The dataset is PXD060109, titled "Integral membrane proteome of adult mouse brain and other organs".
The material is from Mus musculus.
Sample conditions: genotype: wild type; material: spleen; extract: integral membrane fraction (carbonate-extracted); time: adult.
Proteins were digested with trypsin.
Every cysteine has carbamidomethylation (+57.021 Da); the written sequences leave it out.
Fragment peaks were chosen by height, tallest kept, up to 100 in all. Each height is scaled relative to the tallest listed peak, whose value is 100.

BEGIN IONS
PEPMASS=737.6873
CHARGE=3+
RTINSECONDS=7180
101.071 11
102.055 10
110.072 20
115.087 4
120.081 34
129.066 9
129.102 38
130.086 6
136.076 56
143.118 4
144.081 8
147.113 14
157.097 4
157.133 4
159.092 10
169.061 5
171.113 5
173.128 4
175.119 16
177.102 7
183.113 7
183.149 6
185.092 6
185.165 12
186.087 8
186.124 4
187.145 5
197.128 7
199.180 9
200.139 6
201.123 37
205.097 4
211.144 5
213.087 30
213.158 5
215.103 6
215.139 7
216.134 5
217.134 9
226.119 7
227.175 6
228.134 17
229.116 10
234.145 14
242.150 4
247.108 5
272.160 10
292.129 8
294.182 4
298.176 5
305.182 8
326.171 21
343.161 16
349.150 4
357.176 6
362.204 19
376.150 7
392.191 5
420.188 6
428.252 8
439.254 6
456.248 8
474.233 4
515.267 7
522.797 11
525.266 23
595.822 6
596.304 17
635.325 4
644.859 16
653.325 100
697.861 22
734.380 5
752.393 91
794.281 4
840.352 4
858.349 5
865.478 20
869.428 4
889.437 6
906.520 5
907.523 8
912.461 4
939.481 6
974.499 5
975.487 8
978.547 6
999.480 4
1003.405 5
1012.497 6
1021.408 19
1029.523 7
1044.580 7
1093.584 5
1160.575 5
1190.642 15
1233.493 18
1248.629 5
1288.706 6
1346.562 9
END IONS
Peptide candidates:
  GAVDIDDN[Deamidated]GYPDLIVGAYGASK 0.95
Formula: C97H147N23O36
Error: +1.0 ppm
Intensity explained: 64%
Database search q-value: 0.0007
Residues whose order the peaks leave open: G1-A2, D6-G9
Identified fragments: 101.07: a2; 129.07: b2; 129.10: y1-18; 130.09: y1-17; 136.08: imm. Y; 143.12: internal AV-28; 147.11: y1; 157.10: internal VG; 171.11: internal AV; 185.09: internal PD-28; 185.17: internal IV-28; 199.18: internal LI-28; 200.14: a3; 201.12: internal DI-28; 213.09: internal PD; 213.16: internal IV; 215.10: internal VD; 216.13: y2-18; 227.18: internal LI; 228.13: b3; 229.12: internal DI; 234.15: y2; 292.13: internal GAY; 305.18: y3; 326.17: internal PDL; 343.16: b4; 349.15: internal GAYG; 362.20: y4; 376.15: internal YPD; 428.25: a5; 439.25: internal PDLI; 456.25: b5; 525.27: y5; 595.82: y12^2; 596.30: y6; 653.33: y7; 734.38: y8-18; 752.39: y8; 858.35: b9; 865.48: y9; 1003.41: b10-18; 1021.41: b10; 1093.58: y11; 1190.64: y12; 1233.49: b12